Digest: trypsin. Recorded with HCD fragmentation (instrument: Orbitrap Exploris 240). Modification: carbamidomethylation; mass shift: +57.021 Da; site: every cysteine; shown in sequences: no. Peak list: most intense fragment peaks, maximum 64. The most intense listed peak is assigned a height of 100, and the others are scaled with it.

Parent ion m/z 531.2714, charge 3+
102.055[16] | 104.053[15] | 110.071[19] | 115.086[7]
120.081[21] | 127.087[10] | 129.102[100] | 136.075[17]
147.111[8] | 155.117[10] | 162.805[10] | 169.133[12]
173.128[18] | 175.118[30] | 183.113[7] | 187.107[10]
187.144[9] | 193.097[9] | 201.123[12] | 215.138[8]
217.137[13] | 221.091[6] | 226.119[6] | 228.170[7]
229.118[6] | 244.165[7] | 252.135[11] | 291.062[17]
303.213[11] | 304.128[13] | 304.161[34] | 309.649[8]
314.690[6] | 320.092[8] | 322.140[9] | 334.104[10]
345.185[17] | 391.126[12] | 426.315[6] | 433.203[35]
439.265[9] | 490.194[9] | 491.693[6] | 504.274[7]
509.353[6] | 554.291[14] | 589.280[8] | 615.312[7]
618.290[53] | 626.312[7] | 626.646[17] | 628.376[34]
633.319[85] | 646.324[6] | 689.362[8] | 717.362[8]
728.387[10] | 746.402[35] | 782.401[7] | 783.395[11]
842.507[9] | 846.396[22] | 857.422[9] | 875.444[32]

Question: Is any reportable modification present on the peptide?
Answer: Yes. Modification(s): oxidation on M5.

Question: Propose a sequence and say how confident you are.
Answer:
* KVAGM(ox)DVELTVEER, secure

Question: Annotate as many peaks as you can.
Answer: 102.055 [imm(E)]; 104.053 [imm(M)]; 175.118 [y1+]; 228.170 [b2+]; 252.135 [b5++]; 304.161 [y2+]; 309.649 [b6++]; 320.092 [internal-GM(ox)D]; 391.126 [internal-AGM(ox)D]; 433.203 [y3+]; 439.265 [b5-CH4SO+]; 554.291 [b6-CH4SO+]; 615.312 [y5-H2O+]; 618.290 [b6+]; 633.319 [y5+]; 689.362 [a7+]; 717.362 [b7+]; 728.387 [y6-H2O+]; 746.402 [y6+]; 782.401 [b8-CH4SO+]; 846.396 [b8+]; 875.444 [y7+]

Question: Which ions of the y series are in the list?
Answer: y1, y2, y3, y5, y6 and y7.

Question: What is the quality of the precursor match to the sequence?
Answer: The calculated m/z equals 531.2714; accordingly, the error equals 0.0 ppm.

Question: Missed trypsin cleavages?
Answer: 1 left uncut: after K1.